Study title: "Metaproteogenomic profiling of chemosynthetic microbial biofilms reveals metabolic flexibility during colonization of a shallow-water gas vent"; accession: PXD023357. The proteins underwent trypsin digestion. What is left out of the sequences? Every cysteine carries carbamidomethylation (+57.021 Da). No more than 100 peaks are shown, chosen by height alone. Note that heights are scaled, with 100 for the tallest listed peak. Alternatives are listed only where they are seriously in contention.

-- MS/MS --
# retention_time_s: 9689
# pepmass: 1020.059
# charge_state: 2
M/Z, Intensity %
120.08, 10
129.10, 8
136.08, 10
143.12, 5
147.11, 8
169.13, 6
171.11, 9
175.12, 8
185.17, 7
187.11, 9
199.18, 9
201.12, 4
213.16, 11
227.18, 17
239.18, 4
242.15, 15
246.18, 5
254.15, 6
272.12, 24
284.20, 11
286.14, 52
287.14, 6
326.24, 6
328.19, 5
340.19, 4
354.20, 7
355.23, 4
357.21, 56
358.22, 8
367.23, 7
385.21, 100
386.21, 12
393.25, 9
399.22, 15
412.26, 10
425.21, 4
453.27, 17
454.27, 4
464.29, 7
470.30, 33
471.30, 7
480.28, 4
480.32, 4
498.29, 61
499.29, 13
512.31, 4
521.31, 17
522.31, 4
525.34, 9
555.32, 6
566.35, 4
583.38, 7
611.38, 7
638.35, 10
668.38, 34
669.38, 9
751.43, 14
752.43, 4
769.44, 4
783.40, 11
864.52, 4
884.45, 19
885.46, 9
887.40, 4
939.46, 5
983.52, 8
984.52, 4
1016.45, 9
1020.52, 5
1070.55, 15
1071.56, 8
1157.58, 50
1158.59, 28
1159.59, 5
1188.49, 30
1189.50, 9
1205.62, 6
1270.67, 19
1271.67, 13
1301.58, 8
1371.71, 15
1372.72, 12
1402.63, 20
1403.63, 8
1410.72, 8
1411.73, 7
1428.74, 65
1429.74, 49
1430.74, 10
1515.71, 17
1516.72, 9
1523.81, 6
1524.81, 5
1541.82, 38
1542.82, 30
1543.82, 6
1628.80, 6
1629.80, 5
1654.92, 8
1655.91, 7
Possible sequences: unknown
Observed mass: 2038.103 Da